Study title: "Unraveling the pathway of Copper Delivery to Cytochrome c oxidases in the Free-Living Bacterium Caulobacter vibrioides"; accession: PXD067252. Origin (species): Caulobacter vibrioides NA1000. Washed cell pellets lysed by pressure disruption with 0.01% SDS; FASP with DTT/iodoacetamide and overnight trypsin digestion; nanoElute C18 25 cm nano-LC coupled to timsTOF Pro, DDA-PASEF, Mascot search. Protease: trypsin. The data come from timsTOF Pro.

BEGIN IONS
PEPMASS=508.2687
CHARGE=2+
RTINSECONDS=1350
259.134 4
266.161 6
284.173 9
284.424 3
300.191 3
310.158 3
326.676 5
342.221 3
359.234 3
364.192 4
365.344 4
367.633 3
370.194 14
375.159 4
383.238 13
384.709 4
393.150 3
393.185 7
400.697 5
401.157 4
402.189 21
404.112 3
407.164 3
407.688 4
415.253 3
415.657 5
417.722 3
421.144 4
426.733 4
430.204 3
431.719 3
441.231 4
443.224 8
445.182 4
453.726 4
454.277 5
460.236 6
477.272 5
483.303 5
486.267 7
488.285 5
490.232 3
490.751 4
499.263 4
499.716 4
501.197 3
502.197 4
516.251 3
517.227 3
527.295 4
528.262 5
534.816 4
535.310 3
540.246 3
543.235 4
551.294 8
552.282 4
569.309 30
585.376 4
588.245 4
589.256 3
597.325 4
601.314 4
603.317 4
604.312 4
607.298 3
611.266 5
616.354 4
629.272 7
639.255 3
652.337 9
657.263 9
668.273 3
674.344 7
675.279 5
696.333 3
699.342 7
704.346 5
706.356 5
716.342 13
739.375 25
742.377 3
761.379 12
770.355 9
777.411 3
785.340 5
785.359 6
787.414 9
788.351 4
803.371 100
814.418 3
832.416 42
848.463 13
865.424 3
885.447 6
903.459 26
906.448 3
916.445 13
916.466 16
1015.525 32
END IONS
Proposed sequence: VLSM(ox)DAVHK
Match probability: 0.99
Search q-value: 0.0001
Precursor neutral mass: 1014.523 Da
Interpreted peaks: 266.161 y2-H2O, 284.173 y2, 300.191 b3, 383.238 y3, 393.185 y7-H2O++, 402.189 y7++, 454.277 y4, 499.263 p-H2O++, 551.294 y5-H2O, 552.282 y5-NH3, 569.309 y5, 652.337 y6-CH4SO, 716.342 y6, 739.375 y7-CH4SO, 785.359 y7-H2O, 803.371 y7, 916.466 y8, 1015.525 p
Probable co-eluting peptide: IAASADEALR (2+), giving 488.285 y4, 674.344 y6, 761.379 y7, 832.416 y8